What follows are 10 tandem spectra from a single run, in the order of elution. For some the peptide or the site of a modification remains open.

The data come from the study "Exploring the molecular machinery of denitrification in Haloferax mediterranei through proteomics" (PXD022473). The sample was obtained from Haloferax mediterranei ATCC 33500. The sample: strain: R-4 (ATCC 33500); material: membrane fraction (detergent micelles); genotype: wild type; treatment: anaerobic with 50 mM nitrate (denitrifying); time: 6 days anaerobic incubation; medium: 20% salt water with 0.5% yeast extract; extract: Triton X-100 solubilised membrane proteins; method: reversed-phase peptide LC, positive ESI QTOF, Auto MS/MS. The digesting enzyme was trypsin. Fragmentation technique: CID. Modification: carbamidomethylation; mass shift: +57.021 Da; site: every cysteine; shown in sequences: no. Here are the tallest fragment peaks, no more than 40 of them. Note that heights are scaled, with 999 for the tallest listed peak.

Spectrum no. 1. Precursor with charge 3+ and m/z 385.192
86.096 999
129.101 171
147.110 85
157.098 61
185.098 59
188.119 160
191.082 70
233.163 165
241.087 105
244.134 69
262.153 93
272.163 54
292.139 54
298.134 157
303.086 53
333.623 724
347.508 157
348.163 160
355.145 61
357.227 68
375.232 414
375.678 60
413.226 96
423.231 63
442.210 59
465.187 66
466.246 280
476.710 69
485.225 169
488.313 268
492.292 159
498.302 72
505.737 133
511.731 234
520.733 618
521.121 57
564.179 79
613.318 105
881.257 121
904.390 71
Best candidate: IAQEADLLSR with a potassium ion in place of a proton (+37.956 Da) (unlocalised)
Confidence in the match: fairly high
Protein match: Small ribosomal subunit protein uS4 (rpsD, I3R8A8) | Residues: 22-31
Peak assignments: 86.096 = L/I immonium; 520.733 = y(9)^2; 375.232 = y(3); 488.313 = y(4); 511.731 = y(9)-18^2; 485.225 = y(8)^2; 348.163 = y(6)-17^2; 188.119 = y(3)^2; 262.153 = y(2); 244.134 = y(2)-18; 476.710 = y(8)-17^2; 357.227 = y(3)-18

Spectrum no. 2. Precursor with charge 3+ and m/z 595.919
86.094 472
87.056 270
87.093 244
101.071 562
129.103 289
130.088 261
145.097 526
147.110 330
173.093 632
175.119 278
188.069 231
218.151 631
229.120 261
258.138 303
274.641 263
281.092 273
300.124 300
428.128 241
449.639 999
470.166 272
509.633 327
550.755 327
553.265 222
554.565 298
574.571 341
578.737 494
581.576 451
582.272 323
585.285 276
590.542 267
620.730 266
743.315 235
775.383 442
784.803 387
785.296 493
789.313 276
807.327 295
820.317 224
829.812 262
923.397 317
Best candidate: TAEQEADDIVEEAEAK with a potassium ion in place of a proton (+37.956 Da) (unlocalised)
Confidence in the match: low
Peak assignments: 173.093 = b(2); 218.151 = y(2); 101.071 = Q immonium; 145.097 = a(2); 578.737 = y(10)^2; 86.094 = L/I immonium; 775.383 = y(7); 147.110 = y(1); 807.327 = y(14)^2; 129.103 = y(1)-18; 130.088 = y(1)-17

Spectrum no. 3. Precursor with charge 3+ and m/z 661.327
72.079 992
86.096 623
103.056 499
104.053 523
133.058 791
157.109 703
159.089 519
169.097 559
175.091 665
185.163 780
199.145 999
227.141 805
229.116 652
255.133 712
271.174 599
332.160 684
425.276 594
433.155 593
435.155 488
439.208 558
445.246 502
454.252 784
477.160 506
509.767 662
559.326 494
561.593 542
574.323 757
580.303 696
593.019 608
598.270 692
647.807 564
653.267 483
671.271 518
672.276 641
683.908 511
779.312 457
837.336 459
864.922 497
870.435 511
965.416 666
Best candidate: unassigned

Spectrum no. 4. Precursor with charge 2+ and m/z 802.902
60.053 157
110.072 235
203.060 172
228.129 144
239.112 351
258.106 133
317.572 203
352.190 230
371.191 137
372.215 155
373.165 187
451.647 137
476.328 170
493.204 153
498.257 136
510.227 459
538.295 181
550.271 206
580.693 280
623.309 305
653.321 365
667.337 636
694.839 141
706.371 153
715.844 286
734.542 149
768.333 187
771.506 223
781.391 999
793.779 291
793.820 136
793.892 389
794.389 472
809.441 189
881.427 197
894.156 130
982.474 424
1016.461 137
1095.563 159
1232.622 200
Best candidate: (carb)-LDTHLTLDDYVTR
Confidence in the match: medium
Peak assignments: 667.337 = y(11)^2; 794.389 = prec-17^2; 510.227 = b(4); 982.474 = y(8); 793.892 = prec-18^2; 653.321 = y(5); 239.112 = TH internal; 623.309 = b(5); 715.844 = b(12)^2; 110.072 = H immonium; 1232.622 = y(10); 881.427 = y(7); 373.165 = b(3); 538.295 = y(4); 1095.563 = y(9)

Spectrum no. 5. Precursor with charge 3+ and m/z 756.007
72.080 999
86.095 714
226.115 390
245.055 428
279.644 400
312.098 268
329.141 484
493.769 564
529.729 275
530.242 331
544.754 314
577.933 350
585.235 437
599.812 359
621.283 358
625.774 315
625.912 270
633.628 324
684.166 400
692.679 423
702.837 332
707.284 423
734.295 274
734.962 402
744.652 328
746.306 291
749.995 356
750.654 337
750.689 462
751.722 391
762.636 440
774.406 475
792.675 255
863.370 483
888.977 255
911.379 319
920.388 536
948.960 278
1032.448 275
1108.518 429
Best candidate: no peptide assigned

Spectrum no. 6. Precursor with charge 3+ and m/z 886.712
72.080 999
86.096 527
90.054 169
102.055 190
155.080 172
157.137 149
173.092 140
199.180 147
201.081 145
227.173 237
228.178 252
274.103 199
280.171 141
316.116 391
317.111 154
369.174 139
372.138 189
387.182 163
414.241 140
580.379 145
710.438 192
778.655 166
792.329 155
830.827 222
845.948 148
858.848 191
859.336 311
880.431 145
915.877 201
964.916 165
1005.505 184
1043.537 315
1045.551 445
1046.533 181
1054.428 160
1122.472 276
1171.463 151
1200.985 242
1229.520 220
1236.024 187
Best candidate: AEDVADEVLGPDELEDFGDDTDAAK and a sodium ion in place of a proton (+21.982 Da), position not fixed by the fragments
Confidence in the match: low
Peak assignments: 72.080 = V immonium; 86.096 = L/I immonium; 316.116 = b(3); 1122.472 = y(21)^2; 1229.520 = y(23)^2; 858.848 = y(16)^2; 102.055 = E immonium; 964.916 = y(18)^2; 387.182 = y(4)-17; 1054.428 = y(10); 792.329 = y(8); 173.092 = a(2)

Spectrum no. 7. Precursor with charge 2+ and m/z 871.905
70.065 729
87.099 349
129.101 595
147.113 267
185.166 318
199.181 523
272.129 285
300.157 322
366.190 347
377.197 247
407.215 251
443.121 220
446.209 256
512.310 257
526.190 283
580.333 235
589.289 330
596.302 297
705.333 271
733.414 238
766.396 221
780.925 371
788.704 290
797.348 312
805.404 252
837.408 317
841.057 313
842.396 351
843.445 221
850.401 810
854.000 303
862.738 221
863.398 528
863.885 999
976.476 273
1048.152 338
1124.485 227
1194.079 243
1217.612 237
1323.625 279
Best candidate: unassigned

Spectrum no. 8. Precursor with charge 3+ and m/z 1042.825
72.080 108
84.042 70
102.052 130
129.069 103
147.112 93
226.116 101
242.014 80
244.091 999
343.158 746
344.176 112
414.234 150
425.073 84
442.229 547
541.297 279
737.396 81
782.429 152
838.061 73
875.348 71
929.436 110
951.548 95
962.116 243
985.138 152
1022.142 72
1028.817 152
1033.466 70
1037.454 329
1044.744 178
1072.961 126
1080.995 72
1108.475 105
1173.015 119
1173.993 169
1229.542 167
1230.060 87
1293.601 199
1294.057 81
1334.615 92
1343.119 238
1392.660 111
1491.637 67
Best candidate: DQVVVQIEAPGLEGTVGAQDDETPQFFAK plus a calcium ion in place of two protons (+37.947 Da), site not determined
Confidence in the match: low
Peak assignments: 244.091 = b(2); 343.158 = b(3); 442.229 = b(4); 541.297 = b(5); 1343.119 = y(25)^2; 1293.601 = y(24)^2; 1229.542 = y(23)^2; 782.429 = b(7); 414.234 = a(4); 1072.961 = y(20)^2; 1173.015 = y(22)^2; 1392.660 = y(26)^2; 72.080 = V immonium; 1108.475 = y(21)^2; 226.116 = PQ internal; 147.112 = y(1); 1334.615 = y(25)-17^2; 737.396 = y(6)

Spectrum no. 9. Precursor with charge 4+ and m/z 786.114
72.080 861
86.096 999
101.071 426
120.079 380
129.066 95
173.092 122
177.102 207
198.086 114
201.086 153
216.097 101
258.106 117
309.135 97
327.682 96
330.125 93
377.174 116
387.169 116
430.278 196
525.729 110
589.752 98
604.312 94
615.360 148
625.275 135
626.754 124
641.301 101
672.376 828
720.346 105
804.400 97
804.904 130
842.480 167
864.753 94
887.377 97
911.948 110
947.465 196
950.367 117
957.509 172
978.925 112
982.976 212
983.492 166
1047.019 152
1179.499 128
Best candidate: EAGFESVDDVQAASQSELAEVDGIGNALAAR with a sodium ion in place of a proton (+21.982 Da) (unlocalised)
Confidence in the match: low
Peak assignments: 86.096 = L/I immonium; 72.080 = V immonium; 672.376 = y(7); 101.071 = Q immonium; 120.079 = F immonium; 982.976 = y(20)^2; 947.465 = y(19)^2; 430.278 = y(4); 957.509 = y(10); 842.480 = y(9); 201.086 = b(2); 1047.019 = y(21)^2; 615.360 = y(6); 804.904 = y(16)^2 M+1; 173.092 = a(2); 258.106 = b(3); 950.367 = b(9); 387.169 = b(4)-18; 198.086 = SQ-18 internal; 911.948 = y(18)^2; 216.097 = SQ internal; 804.400 = y(16)^2; 129.066 = AG internal; 604.312 = y(12)^2

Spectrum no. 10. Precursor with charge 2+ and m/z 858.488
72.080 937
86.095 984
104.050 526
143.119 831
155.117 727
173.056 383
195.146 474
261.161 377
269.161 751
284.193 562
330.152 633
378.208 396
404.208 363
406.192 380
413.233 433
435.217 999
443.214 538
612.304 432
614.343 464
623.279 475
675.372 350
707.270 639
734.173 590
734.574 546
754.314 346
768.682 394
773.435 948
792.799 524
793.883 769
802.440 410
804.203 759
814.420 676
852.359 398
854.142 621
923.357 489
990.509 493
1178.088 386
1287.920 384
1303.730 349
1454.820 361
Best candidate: unknown